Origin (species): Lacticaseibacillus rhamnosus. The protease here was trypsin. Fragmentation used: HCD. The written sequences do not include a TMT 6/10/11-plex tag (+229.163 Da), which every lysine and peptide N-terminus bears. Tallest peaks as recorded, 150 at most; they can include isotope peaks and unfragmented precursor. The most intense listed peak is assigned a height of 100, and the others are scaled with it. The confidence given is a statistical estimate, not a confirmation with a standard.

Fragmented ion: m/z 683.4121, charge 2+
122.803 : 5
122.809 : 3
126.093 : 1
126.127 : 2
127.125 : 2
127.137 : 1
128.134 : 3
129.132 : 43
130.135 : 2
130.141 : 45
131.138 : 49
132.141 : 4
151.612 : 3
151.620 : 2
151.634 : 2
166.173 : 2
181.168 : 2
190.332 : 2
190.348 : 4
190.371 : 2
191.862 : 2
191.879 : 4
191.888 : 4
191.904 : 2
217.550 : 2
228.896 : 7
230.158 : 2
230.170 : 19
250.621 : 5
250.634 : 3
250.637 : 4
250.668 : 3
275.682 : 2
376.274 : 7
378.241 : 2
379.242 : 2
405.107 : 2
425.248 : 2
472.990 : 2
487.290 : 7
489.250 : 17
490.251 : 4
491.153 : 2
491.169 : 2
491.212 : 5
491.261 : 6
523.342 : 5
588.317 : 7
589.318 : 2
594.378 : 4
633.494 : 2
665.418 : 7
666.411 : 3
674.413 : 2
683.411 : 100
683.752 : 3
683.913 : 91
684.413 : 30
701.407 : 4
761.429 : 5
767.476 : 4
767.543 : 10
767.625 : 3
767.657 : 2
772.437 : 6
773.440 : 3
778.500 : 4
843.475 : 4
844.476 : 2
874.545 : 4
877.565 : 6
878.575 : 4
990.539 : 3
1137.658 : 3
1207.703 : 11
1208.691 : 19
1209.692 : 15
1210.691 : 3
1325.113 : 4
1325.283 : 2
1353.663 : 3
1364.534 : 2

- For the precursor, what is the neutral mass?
  With 1.00728 as the proton mass, (m/z − 1.00728) × 2 = 1364.810 Da.

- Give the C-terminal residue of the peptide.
  Lysine, written K.

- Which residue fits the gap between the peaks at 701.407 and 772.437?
  gap=71.030; residue=alanine (A); residue mass=71.037

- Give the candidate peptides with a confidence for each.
  GSDVLAAFK
P(correct): 99%

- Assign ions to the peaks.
  126.13,tag reporter
127.13,tag reporter
127.14,tag reporter
128.13,tag reporter
129.13,tag reporter
130.14,tag reporter
130.14,tag reporter
131.14,tag reporter
132.14,tag reporter isotope
230.17,cleaved tag
376.27,y1
489.25,b3
490.25,b3 isotope
523.34,y2
588.32,b4
589.32,b4 isotope
594.38,y3
665.42,y4
683.41,precursor^2+
683.91,precursor^2+ isotope
684.41,precursor^2+ 2nd isotope
701.41,b5
772.44,b6
773.44,b6 isotope
778.50,y5
843.48,b7
844.48,b7 isotope
877.57,y6
878.58,y6 isotope
990.54,b8

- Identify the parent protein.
  Iron-sulfur cluster biosynthesis family protein (HWN39_12955, A0A171J7P5), residues 114 to 122 (shared; other genes: 1).

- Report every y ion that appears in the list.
  y1, y2, y3, y4, y5 and y6.